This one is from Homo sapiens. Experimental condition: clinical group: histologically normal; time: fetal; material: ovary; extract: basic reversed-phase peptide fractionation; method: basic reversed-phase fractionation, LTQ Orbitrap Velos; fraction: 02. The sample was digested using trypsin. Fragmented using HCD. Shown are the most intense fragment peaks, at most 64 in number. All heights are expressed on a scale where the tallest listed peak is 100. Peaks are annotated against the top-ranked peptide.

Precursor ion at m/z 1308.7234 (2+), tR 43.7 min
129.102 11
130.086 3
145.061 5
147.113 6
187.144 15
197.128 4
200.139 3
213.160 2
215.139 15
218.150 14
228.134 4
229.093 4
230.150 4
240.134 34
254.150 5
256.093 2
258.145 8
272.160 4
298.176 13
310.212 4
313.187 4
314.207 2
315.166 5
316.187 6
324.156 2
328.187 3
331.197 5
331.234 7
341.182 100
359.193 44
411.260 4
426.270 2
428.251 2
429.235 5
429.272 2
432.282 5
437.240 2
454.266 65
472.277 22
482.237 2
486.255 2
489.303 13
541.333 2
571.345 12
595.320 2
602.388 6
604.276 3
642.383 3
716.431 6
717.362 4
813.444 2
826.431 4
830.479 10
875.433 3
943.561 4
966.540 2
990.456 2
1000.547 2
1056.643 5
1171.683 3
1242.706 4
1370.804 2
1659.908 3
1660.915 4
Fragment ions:
| m/z | ion |
|---|---|
| 147.113 | y1 +K |
| 218.150 | y2 +A |
| 331.234 | y3 +I |
| 432.282 | y4 +T |
| 489.303 | y5 +G |
| 602.388 | y6 +L |
| 716.431 | y7 +N |
| 830.479 | y8 +N |
| 943.561 | y9 +I |
| 1056.643 | y10 +L |
| 1242.706 | y12 +AD |
| 1370.804 | y13 +K |
| 1659.908 | y16 +GMT |
| 145.061 | b1 +[+43.0058]-T |
| 258.145 | b2 +L |
| 359.193 | b3 +T |
| 472.277 | b4 +L |
| 571.345 | b5 +V |
| 129.102 | y1-H2O |
| 130.086 | y1-NH3 |
| 200.139 | y2-H2O |
| 314.207 | y3-NH3 |
| 813.444 | y8-NH3 |
| 240.134 | b2-H2O |
| 341.182 | b3-H2O |
| 454.266 | b4-H2O |
| 826.431 | b8-H2O |
| 230.150 | a2 |
| 331.197 | a3 |
| 187.144 | int(LT-CO) |
| 197.128 | int(LT-H2O) |
| 213.160 | int(LV) |
| 215.139 | int(LT) |
| 228.134 | int(IN) |
| 229.093 | int(NN) |
| 254.150 | int(TGI-H2O) |
| 272.160 | int(TGI) |
| 315.166 | int(KAD) |
| 328.187 | int(LVD) |
| 428.251 | int(KADL) |
| 429.235 | int(TLVD) |
| 1660.915 | y16 isotope |
Suggested sequence: [+43.0058]-TLTLVDTGIGMTKADLINNLGTIAK
ID confidence: 50%
Lower-ranked matches: [+43.0058]-TLTIVDTGIGMTKADLINNLGTIAK (prob. 50%)
Precursor neutral mass: 2615.432 Da